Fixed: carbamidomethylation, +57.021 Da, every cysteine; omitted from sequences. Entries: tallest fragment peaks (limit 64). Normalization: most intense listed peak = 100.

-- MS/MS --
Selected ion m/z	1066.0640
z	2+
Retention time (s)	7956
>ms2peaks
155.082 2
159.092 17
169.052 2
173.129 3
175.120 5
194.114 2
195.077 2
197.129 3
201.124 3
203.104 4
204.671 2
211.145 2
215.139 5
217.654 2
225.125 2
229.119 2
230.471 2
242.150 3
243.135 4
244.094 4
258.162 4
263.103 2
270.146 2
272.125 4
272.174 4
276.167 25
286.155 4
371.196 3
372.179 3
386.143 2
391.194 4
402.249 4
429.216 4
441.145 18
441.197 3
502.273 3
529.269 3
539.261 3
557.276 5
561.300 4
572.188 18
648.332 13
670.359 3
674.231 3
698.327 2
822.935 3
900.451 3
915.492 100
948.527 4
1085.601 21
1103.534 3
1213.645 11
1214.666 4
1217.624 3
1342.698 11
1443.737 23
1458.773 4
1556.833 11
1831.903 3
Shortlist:
1. SLSTWLTEQGIPGISGIDTR (0.99)
Mods: none; Formula: C93H151N25O32; Explained intensity: 68%; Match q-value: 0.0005; Order not fixed by the main ion series: S1-L2, S3-W5, P12-I14, G16-I17
What each peak is:
155.082: internal-PG
159.092: imm(W)
173.129: a(2)
175.120: y(1)
197.129: internal-LT-H2O
201.124: b(2)
211.145: internal-IP
215.139: internal-LT
229.119: internal-ID
270.146: b(3)-H2O
276.167: y(2)
371.196: b(4)-H2O
391.194: y(3)
557.276: b(5)-H2O
561.300: y(5)
648.332: y(6)
670.359: b(6)-H2O
900.451: b(8)-H2O
915.492: y(9)
1085.601: y(11)
1103.534: b(10)
1213.645: y(12)
1342.698: y(13)
1443.737: y(14)
1556.833: y(15)

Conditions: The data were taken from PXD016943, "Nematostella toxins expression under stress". Taxon: Nematostella vectensis. The sample: material: whole polyps (3 females pooled); strain: North Carolina population; treatment: control (20 °C, normal conditions). Enzyme used for proteolysis: trypsin. Fragmentation was carried out by HCD, with Q Exactive as the instrument.